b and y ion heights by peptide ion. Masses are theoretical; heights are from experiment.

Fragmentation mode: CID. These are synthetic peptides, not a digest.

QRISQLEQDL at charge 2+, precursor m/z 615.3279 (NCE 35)
[247.129, 140] y2;[285.167, 80] b2;[363.716, 10] b6^2+;[375.187, 190] y3;[398.251, 80] b3;[428.238, 70] b7^2+;[485.283, 120] b4;[492.267, 230] b8^2+;[504.230, 120] y4;[549.781, 999] b9^2+;
[726.426, 370] b6;[745.373, 60] y6;[832.405, 60] y7;[855.468, 460] b7;[945.489, 110] y8;[983.527, 210] b8;[1098.554, 20] b9

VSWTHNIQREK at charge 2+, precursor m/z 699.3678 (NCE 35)
[373.187, 43] b3;[432.257, 261] y3;[462.754, 174] y7^2+;[474.235, 43] b4;[513.278, 261] y8^2+;[560.315, 391] y4;[561.794, 261] b9^2+;[606.318, 782] y9^2+;[611.294, 130] b5;[626.315, 999] b10^2+;
[649.834, 739] y10^2+;[673.399, 478] y5;[725.337, 130] b6;[787.442, 695] y6;[838.421, 217] b7;[924.501, 608] y7;[966.479, 217] b8;[1025.549, 217] y8;[1122.580, 87] b9;[1251.623, 174] b10

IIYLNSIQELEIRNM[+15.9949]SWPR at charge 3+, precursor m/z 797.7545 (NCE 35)
[390.239, 40] b3;[481.735, 20] y7^2+;[503.323, 20] b4;[538.277, 20] y8^2+;[602.798, 10] y9^2+;[617.366, 10] b5;[659.340, 10] y10^2+;[723.862, 30] y11^2+;[787.891, 60] y12^2+;[844.433, 50] y13^2+;
[887.949, 120] y14^2+;[945.540, 340] b8;[1001.512, 190] y16^2+;[1074.583, 60] b9;[1075.547, 60] y8;[1083.044, 999] y17^2+;[1139.586, 30] y18^2+

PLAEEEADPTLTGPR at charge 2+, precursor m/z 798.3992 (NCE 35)
[282.181, 40] b3;[329.193, 60] y3;[411.224, 90] b4;[430.241, 90] y4;[540.266, 100] b5;[543.325, 50] y5;[593.291, 20] y11^2+;[644.373, 30] y6;[669.309, 140] b6;[693.331, 20] y13^2+;
[740.346, 190] b7;[741.425, 999] y7;[749.873, 20] y14^2+;[855.373, 549] b8;[856.452, 500] y8;[927.489, 320] y9;[1053.474, 30] b10;[1056.532, 260] y10;[1166.558, 60] b11;[1185.575, 210] y11;
[1267.605, 60] b12;[1314.617, 120] y12;[1324.627, 10] b13;[1385.654, 170] y13

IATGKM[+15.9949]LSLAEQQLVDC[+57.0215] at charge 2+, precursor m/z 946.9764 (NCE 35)
[294.075, 140] y2;[343.198, 20] b4;[393.144, 150] y3;[466.268, 40] b9^2+;[471.293, 80] b5;[506.228, 170] y4;[566.308, 30] b11^2+;[618.328, 160] b6;[630.337, 40] b12^2+;[634.286, 260] y5;
[694.366, 210] b13^2+;[731.412, 689] b7;[750.908, 549] b14^2+;[762.345, 350] y6;[800.442, 799] b15^2+;[804.392, 160] y14^2+;[818.444, 539] b8;[854.916, 769] y15^2+;[857.956, 829] b16^2+;[890.434, 100] y16^2+;
[891.388, 529] y7;[931.528, 999] b9;[962.425, 300] y8;[1002.565, 779] b10;[1075.509, 280] y9;[1131.608, 589] b11;[1162.541, 360] y10;[1259.666, 450] b12;[1275.625, 100] y11;[1387.725, 330] b13;
[1422.660, 100] y12;[1500.809, 360] b14;[1550.755, 30] y13;[1599.877, 340] b15;[1607.777, 30] y14;[1714.904, 20] b16

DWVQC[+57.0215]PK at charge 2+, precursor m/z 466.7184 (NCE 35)
[244.166, 30] y2;[302.114, 579] b2;[401.182, 260] b3;[404.196, 150] y3;[409.205, 20] y6^2+;[529.241, 30] b4;[532.255, 539] y4;[631.323, 999] y5;[689.271, 20] b5

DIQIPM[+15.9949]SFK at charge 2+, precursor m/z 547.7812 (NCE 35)
[229.118, 140] b2;[313.154, 50] y5^2+;[357.177, 440] b3;[381.213, 30] y3;[433.726, 589] y7^2+;[470.261, 519] b4;[490.268, 20] y8^2+;[625.301, 999] y5;[714.349, 20] b6;[738.385, 400] y6;
[866.444, 340] y7;[948.450, 20] b8

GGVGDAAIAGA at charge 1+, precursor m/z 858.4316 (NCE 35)
[386.167, 40] b5;[402.235, 20] y5;[457.204, 30] b6;[473.272, 20] y6;[528.241, 170] b7;[641.325, 759] b8;[645.320, 60] y8;[712.362, 999] b9;[744.389, 40] y9;[769.384, 410] b10;
[801.410, 50] y10

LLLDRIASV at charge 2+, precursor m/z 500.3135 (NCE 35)
[205.118, 250] y2;[227.175, 350] b2;[276.155, 40] y3;[340.259, 50] b3;[387.229, 70] y7^2+;[389.239, 20] y4;[398.258, 30] b7^2+;[441.774, 160] b8^2+;[443.771, 30] y8^2+;[455.286, 30] b4;
[545.341, 40] y5;[611.388, 50] b5;[660.367, 200] y6;[724.472, 140] b6;[773.452, 999] y7;[795.509, 529] b7;[882.541, 100] b8;[886.536, 30] y8

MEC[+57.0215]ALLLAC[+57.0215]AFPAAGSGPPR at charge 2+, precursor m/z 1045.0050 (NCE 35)
[369.224, 30] y3;[426.246, 50] y4;[513.278, 30] y5;[570.299, 130] y6;[605.242, 30] b5;[641.337, 50] y7;[712.374, 30] y8;[718.326, 80] b6;[809.426, 999] y9;[831.410, 160] b7;
[834.948, 20] y17^2+;[902.447, 220] b8;[914.964, 30] y18^2+;[956.495, 450] y10;[979.485, 10] y19^2+;[1027.532, 300] y11;[1062.478, 60] b9;[1133.515, 260] b10;[1187.563, 390] y12;[1258.600, 340] y13;
[1280.584, 569] b11;[1371.684, 190] y14;[1377.636, 20] b12;[1448.673, 30] b13;[1484.768, 70] y15;[1519.711, 100] b14;[1576.732, 20] b15;[1663.764, 50] b16;[1720.786, 40] b17;[1914.891, 10] b19

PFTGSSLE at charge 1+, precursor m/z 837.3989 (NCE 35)
[245.128, 50] b2;[261.145, 25] y2;[346.176, 300] b3;[348.177, 50] y3;[403.198, 225] b4;[435.209, 50] y4;[490.230, 549] b5;[492.230, 125] y5;[577.262, 375] b6;[593.278, 999] y6;
[690.346, 949] b7;[740.346, 150] y7